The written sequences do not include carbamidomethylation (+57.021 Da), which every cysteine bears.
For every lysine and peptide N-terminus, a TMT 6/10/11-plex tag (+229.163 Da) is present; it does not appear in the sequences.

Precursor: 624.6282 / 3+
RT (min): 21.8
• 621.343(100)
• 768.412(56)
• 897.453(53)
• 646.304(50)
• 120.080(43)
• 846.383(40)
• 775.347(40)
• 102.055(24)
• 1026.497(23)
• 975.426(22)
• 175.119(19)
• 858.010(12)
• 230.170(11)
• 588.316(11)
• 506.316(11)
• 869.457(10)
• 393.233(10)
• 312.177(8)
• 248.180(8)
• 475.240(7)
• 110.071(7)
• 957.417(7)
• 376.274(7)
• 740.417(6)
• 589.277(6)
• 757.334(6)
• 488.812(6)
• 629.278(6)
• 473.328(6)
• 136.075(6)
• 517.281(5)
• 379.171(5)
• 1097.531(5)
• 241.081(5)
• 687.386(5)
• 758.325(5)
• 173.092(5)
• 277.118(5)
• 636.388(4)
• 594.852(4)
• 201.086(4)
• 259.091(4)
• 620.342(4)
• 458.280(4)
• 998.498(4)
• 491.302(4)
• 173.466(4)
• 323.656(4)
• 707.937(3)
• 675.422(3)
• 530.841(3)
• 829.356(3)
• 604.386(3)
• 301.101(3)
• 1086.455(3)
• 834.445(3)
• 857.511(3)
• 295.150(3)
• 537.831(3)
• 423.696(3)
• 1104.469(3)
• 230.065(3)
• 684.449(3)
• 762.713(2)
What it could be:
- YLDFEEAEGNYHR	0.99
Theoretical neutral mass: 1870.8689 Da | Cleavages seen: 12 of 12 | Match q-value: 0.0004 | Taxon: Chaetomium thermophilum | Neutral mass: 1870.863 Da
What each peak is: 102.055 -> imm E, 110.071 -> imm H, 120.080 -> imm F, 136.075 -> imm Y, 173.092 -> internal-EA-CO, 175.119 -> y1+, 201.086 -> internal-EA, 230.170 -> intact tag, 241.081 -> internal-EE-H2O, 259.091 -> internal-EE, 277.118 -> internal-FE, 312.177 -> y2+, 323.656 -> y5++, 379.171 -> y6-H2O++, 393.233 -> b1+, 423.696 -> y7++, 475.240 -> y3+, 506.316 -> b2+, 589.277 -> y4+, 621.343 -> b3+, 629.278 -> y5-NH3+, 646.304 -> y5+, 740.417 -> a4+, 757.334 -> y6-H2O+, 758.325 -> y6-NH3+, 768.412 -> b4+, 775.347 -> y6+, 829.356 -> y7-NH3+, 846.383 -> y7+, 869.457 -> a5+, 897.453 -> b5+, 957.417 -> y8-H2O+, 975.426 -> y8+, 998.498 -> a6+, 1026.497 -> b6+, 1086.455 -> y9-H2O+, 1097.531 -> b7+, 1104.469 -> y9+

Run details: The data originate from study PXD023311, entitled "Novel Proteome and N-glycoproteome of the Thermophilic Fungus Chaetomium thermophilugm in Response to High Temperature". Taxonomy: Thermochaetoides thermophila. Experimental condition: strain: CGMCC 3.17990; material: mycelium; medium: CCM medium; time: 3 days growth; temperature: 30, 50 and 55 °C mixed in one TMT set; fraction: 2. Cleavage enzyme: trypsin. Fragmentation: HCD; instrument: Q Exactive Plus.